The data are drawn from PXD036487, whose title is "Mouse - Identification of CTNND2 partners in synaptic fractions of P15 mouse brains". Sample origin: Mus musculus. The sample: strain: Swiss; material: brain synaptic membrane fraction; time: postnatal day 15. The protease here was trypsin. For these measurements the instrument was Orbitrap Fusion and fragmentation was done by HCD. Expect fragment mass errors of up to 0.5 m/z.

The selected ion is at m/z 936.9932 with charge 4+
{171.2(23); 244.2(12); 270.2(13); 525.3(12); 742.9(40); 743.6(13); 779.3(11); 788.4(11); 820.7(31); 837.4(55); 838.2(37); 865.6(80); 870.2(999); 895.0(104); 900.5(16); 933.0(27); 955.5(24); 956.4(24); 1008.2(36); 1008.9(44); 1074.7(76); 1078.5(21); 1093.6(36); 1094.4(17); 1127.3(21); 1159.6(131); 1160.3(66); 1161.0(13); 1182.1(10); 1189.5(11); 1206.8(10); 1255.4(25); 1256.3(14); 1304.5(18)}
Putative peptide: VAVPTGPTPLDSTPPGGGPHPLTGQEEARAVEKEKPK, 90%
Modifications: none; Calculated monoisotopic mass: 3743.9483 Da; Share of listed intensity explained: 16%; Backbone bonds with an ion: 7 of 36; Protein match: Ubiquitin carboxyl-terminal hydrolase 19 (Usp19, Q3UJD6); Taxon: Mus musculus; Stretches of unproven order: V1-A2, T5-P9, L10-T13, P14-H20, P21-K35, P36-K37
Peak identities:
1159.6	y_34^3
837.4	y_24^3
820.7	b_9
1255.4	y_24^2
955.5	y_17^2
171.2	b_2
1127.3	y_33^3
270.2	b_3
244.2	y_2